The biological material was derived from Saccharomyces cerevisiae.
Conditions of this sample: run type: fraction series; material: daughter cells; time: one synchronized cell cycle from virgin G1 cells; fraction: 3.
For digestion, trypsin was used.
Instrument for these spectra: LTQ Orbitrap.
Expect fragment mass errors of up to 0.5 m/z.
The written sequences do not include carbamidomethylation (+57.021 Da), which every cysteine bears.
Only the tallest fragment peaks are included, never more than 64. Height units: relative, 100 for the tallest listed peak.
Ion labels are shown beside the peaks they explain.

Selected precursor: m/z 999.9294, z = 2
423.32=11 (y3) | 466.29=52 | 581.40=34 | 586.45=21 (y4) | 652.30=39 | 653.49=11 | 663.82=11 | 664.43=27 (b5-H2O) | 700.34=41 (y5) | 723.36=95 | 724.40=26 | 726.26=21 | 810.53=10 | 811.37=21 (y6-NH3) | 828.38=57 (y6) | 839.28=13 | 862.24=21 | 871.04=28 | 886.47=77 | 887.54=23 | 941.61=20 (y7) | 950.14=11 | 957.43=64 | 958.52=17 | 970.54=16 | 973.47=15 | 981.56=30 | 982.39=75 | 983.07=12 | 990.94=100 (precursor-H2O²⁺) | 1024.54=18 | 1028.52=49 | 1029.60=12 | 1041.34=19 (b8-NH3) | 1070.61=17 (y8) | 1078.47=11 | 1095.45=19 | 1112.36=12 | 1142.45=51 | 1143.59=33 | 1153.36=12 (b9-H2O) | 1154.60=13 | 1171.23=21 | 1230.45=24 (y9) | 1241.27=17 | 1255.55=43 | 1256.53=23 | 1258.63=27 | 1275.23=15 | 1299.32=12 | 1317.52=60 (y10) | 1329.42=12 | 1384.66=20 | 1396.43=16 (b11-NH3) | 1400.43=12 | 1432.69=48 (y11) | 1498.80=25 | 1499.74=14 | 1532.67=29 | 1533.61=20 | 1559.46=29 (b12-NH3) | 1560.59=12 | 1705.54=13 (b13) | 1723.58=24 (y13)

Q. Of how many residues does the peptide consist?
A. It has 15 residues.

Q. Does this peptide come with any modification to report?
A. No.

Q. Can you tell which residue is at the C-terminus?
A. Lysine, K.

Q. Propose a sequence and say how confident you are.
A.
* QFYQDSCEIQNYEFK 99%

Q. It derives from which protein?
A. Acyl-protein thioesterase 1 (YLR118C, Q12354), residues 186 to 200.

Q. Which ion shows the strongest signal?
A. That's precursor-H2O²⁺ at m/z 990.94, in other words the whole peptide after loss of water.